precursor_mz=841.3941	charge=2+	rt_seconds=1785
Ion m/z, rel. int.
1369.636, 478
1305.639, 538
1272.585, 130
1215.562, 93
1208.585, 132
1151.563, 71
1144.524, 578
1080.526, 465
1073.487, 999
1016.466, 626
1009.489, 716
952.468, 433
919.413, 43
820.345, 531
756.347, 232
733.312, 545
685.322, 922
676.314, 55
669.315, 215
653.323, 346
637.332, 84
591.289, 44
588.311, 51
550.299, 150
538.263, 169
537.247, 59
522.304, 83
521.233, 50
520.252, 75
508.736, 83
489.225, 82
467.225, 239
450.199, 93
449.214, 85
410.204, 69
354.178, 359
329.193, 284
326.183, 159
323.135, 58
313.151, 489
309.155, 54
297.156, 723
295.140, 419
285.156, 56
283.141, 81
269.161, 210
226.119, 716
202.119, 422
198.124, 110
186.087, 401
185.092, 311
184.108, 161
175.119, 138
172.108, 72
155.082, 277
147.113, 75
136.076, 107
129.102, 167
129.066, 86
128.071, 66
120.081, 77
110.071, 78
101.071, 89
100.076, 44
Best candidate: (+27.99)-VGQPGAAGPVSPM(+15.99)C(+57.02)PGR (0.70); else (+27.99)-VGQPGAAGPVSP(+15.99)MC(+57.02)PGR (0.05)
These differ only in where the modification sits.
Assigned peaks, taking the likeliest candidate:
a1	100.076
imm(Q)	101.071
b1	128.071
int(GA)	129.066
int(PG)	155.082
y1	175.119
b2	185.092
int(GQ)	186.087
int(QP-CO)	198.124
int(QP)	226.119
int(GQP)	283.141
a3	285.156
b3-H2O	295.140
int(PGAA)	297.156
b3	313.151
y3	329.193
int(QPGA)	354.178
b4	410.204
b5-H2O	449.214
b5-NH3	450.199
b5	467.225
y4	489.225
y9++	508.736
b6-H2O	520.252
b6-NH3	521.233
y10++	537.247
b6	538.263
b7-H2O	591.289
y14-CH4SO++	653.323
y6-CH4SO	669.315
y14-H2O++	676.314
y14++	685.322
y6	733.312
y7-CH4SO	756.347
y7	820.345
y8	919.413
y9-CH4SO	952.468
y10-CH4SO	1009.489
y9	1016.466
y10	1073.487
y11-CH4SO	1080.526
y11	1144.524
y12-CH4SO	1151.563
y13-CH4SO	1208.585
y12	1215.562
y13	1272.585
y14-CH4SO	1305.639
y14	1369.636

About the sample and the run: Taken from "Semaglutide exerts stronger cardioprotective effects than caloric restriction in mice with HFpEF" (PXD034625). Sample organism: Mus musculus. Sample details: material: blood plasma. Protein cleavage by trypsin. Fragmented using HCD.